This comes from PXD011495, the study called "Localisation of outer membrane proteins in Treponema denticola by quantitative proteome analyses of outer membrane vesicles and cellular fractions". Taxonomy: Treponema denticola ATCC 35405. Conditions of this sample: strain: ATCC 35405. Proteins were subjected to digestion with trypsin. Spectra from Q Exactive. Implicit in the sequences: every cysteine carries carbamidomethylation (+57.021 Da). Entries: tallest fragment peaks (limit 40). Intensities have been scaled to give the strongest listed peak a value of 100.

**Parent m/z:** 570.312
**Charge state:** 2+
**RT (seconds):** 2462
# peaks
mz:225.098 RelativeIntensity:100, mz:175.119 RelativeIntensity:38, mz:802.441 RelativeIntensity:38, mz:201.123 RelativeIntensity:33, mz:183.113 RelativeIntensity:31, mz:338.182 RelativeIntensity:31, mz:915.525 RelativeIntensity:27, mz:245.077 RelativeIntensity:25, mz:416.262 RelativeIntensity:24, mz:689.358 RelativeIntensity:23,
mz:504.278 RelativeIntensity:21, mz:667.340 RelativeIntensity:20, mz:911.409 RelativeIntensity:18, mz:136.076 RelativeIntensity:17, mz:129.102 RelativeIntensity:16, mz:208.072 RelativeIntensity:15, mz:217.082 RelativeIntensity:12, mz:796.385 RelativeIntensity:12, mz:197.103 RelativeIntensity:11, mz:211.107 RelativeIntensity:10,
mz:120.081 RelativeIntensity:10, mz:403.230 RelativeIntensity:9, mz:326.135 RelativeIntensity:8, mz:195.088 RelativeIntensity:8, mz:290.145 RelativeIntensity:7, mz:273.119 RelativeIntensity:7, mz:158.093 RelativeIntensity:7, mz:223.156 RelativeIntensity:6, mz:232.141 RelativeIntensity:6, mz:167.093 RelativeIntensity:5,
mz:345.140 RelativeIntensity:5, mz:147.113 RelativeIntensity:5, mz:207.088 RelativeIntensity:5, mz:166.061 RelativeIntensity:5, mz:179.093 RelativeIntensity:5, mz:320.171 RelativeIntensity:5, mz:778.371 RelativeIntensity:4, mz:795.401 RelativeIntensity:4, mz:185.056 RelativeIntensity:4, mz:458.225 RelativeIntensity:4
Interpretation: SHILGTDAIGR
Posterior probability: 99%
Elemental formula: C48H82N16O16 | Theoretical neutral mass: 1138.6095 Da | Bond coverage: 7 of 10 | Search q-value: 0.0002 | Species: Treponema denticola | Observed mass: 1138.609 Da
Explained peaks: 175.119 = y1+ +R, 232.141 = y2+ +G, 416.262 = y4+ +AI, 689.358 = y7+ +GTD, 802.441 = y8+ +L, 915.525 = y9+ +I, 225.098 = b2+ +SH, 338.182 = b3+ +I, 795.401 = b8+, 158.093 = y1-NH3+, 207.088 = b2-H2O+, 320.171 = b3-H2O+, 197.103 = a2+, 217.082 = int. TD, 345.140 = int. GTDA